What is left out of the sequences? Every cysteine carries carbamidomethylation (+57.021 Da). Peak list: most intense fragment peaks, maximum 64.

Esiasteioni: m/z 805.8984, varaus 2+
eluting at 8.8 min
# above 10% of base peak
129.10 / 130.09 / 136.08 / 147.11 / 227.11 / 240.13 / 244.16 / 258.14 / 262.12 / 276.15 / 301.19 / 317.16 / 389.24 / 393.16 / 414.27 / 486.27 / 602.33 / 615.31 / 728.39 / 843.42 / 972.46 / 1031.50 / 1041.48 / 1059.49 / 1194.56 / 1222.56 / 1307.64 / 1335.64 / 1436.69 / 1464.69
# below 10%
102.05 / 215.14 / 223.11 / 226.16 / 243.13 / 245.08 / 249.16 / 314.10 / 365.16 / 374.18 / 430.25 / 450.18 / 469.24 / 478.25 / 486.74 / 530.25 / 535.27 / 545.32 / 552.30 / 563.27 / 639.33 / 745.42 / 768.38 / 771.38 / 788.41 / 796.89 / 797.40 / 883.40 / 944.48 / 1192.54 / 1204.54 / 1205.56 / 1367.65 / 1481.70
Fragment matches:
mz,ion
1222.56,b10
843.42,b7
1059.49,b9
1194.56,a10
136.08,Imm-Y
1041.48,b9-H2O
258.14,y2-H2O
1307.64,a11
276.15,y2
147.11,y1
972.46,b8
1335.64,b11
129.10,y1-H2O
1464.69,b12
130.09,y1-NH3
389.24,y3
1436.69,a12
615.31,b5
728.39,b6
486.27,b4
227.11,b2-NH3
1031.50,a9
768.38,y6
102.05,Imm-E
639.33,y5
552.30,y4
243.13,internal LE
530.25,b9^2
1204.54,b10-H2O
535.27,y4-NH3
215.14,internal LE-CO
486.74,b8^2
245.08,internal DE
883.40,y7
1367.65,y11
796.89,precursor-H2O^2
563.27,y9^2
469.24,b4-NH3
Proposed peptides:
- SRLEELDESYIEK, probability 0.99
Mods: none | Formula: C69H111N17O27 | Monoisotopic mass: 1609.7835 Da | Mass error: -0.8 ppm | Bonds covered: 10 of 12 | Residues the ladder does not order: S1-R2, L3-E4

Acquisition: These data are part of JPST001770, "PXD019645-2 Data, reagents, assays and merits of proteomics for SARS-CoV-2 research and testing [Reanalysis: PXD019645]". The peptides result from digestion with trypsin. Instrument for these spectra: Orbitrap Fusion Lumos.